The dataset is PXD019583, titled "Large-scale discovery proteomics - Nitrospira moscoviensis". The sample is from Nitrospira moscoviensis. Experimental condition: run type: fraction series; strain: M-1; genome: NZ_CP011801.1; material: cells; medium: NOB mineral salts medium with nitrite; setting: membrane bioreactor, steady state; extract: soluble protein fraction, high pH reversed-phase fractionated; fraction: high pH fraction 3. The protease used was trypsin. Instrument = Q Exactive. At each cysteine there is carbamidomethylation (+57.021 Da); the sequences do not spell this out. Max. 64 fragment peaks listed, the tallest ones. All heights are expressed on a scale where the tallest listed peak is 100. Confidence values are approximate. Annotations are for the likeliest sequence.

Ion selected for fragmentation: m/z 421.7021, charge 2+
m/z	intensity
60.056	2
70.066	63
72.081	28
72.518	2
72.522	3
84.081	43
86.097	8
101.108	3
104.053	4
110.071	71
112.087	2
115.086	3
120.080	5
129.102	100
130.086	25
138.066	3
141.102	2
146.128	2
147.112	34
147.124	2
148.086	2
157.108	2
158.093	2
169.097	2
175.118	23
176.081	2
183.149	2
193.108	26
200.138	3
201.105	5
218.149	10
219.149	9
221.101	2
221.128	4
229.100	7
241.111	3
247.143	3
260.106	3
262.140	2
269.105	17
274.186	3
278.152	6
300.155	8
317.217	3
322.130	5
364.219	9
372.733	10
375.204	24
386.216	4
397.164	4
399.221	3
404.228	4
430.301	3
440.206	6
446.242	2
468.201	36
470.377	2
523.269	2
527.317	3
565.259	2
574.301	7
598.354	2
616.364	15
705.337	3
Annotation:
147.112: y1 +K
278.152: y2 +M
375.204: y3 +P
446.242: y4 +A
574.301: y6 +AG
705.337: y7 +M
269.105: b2 +HM
397.164: b4 +AG
468.201: b5 +A
565.259: b6 +P
129.102: y1-H2O
130.086: y1-NH3
322.130: b3-H2O
241.111: a2
440.206: a5
141.102: internal AP-CO
169.097: internal AP
201.105: internal PM-CO
229.100: internal PM
260.106: internal MAG
70.066: imm(P)
84.081: imm(K-NH3)
101.108: imm(K)
104.053: imm(M)
110.071: imm(H)
Peptide matches:
1. HMAGAPMK - confident
Modified residues: none
Calculated mass: 841.3939 Da
Error: -5.0 ppm
Share of listed intensity explained: 68%
Bond coverage: 6 of 7
Protein: Uncharacterized protein (NITMOv2_3986, A0A0K2GHD6)
Taxon: Nitrospira moscoviensis
Observed mass: 841.390 Da
Order not fixed by the main ion series: A3-G4
Apparently also in the isolation window: VKGELVAK (2+, m/z 422.27): y2 218.149, y3 317.217, y4 430.301, b5 527.317, y6 616.364